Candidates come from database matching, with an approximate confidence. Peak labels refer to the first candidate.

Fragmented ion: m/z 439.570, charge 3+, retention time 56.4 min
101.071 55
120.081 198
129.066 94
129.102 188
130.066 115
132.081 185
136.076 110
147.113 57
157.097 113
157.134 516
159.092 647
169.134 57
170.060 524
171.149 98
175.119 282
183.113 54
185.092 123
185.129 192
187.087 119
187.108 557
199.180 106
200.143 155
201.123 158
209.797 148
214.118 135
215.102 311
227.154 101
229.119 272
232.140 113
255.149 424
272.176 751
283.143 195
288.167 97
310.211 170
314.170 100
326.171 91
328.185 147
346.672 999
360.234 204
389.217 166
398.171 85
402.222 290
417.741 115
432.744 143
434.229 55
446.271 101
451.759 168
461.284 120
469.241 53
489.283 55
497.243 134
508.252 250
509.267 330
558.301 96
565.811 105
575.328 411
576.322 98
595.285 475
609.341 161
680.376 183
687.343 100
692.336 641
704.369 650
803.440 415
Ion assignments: W immonium (159.092); y1 (175.119); a2 (272.176); y5++ (288.167); internal DVV (314.170); internal IDV (328.185); y3 (360.234); y7++ (402.222); y8++ (451.759); y4 (461.284); y9++ (509.267); y5-NH3 (558.301); y10++ (565.811); y5 (575.328); y6-NH3 (687.343); y6 (704.369); y7 (803.440)
Rank 1: WIDVVENTGKR (confidence 99%)
PTMs: none
Share of listed intensity explained: 34%
Bonds covered: 9 of 10
From protein: Oligopeptidase F (BSQ49_03275, A0A3Q8C8Z4)
Organism: Liquorilactobacillus hordei
Precursor neutral mass: 1315.688 Da
Order not fixed by the main ion series: G9-K10

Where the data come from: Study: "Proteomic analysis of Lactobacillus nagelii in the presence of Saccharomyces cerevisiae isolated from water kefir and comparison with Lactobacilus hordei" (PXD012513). Sample details: organism: Liquorilactobacillus hordei; strain: TMW 1.1822; material: whole culture cells; treatment: none (single culture); time: 10 hour; medium: water kefir medium. Digested with trypsin. Recorded with HCD fragmentation (instrument: Q Exactive HF).